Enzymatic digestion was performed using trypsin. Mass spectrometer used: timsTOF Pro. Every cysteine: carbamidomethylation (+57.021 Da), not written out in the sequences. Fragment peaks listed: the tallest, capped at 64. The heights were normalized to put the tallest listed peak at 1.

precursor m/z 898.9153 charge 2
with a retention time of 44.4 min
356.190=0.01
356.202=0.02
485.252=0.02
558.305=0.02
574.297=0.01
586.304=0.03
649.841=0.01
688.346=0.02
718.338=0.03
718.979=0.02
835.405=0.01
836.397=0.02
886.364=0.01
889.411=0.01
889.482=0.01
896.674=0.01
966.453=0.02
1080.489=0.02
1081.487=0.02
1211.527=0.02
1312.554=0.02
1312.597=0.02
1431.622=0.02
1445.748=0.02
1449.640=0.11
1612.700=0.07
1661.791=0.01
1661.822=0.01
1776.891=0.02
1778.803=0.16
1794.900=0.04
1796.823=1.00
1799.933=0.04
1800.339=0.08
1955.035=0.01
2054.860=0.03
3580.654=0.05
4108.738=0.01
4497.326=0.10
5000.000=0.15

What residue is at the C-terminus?
That is arginine (R).

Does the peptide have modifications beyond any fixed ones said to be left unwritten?
None to report.

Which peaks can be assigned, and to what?
| m/z | ion |
|---|---|
| 485.25 | b4 |
| 558.31 | a5 |
| 574.30 | y5 |
| 586.30 | b5 |
| 688.35 | y6 |
| 835.41 | y7 |
| 966.45 | y8 |
| 1080.49 | y9 |
| 1081.49 | y9 isotope |
| 1211.53 | y10 |
| 1312.60 | y11 |
| 1431.62 | y12-H2O |
| 1449.64 | y12 |
| 1612.70 | y13 |
| 1796.82 | prec |

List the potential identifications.
AIYHTMNMFNNDVAR
Reliability: almost certain
Next best: -